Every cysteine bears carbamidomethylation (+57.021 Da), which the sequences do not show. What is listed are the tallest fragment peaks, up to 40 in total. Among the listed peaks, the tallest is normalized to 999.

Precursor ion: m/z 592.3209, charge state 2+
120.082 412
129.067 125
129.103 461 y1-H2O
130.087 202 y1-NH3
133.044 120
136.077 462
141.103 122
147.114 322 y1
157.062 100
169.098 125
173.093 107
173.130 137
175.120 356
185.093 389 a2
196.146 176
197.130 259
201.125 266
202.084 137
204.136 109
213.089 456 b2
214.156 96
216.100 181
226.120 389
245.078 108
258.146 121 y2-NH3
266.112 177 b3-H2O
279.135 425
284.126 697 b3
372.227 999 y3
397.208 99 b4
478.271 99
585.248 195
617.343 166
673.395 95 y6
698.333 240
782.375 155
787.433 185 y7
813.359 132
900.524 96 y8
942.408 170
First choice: DPALNTSLPQK
Posterior probability: 0.99
Theoretical neutral mass: 1182.6245 Da; Mass error: +2.4 ppm; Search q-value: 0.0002; Observed mass: 1182.627 Da; Order not shown by the fragments: D1-P2, T6-L8, P9-Q10

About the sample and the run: The sample under study is from Homo sapiens. Experimental condition: strain: Jurkat clone E6-1; material: cells; medium: RPMI-1640 with 10% FBS. Cleavage enzyme: trypsin. The data come from Q Exactive. Charge deconvolution was applied to those fragments whose charge was readable.